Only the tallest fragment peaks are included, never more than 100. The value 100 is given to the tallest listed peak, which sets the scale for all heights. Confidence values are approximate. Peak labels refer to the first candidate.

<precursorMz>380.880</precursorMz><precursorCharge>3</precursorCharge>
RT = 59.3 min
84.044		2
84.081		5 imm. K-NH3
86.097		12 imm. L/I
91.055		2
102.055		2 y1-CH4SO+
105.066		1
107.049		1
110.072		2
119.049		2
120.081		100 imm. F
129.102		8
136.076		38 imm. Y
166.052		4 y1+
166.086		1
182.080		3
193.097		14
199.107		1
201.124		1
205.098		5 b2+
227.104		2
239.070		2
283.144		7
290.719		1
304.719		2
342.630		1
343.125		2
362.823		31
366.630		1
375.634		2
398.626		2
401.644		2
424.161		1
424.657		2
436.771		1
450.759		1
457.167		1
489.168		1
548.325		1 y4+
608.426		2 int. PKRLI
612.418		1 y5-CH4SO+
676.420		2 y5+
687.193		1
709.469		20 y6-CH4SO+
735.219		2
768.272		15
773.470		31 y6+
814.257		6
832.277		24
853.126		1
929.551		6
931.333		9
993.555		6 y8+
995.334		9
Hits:
1) FGYPKRLIM[Oxidation]	99%
Modified residues: oxidation on M9 | Formula: C54H85N13O12S | Theoretical neutral mass: 1139.6161 Da | Cleavages seen: 6 of 8

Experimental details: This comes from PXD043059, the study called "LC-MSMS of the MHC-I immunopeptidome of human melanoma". The sample analysed here came from Homo sapiens. Sample details: extract: MHC class I immunoprecipitated peptides. No protease digestion was performed before the peptides were measured. Instrument | orbitrap.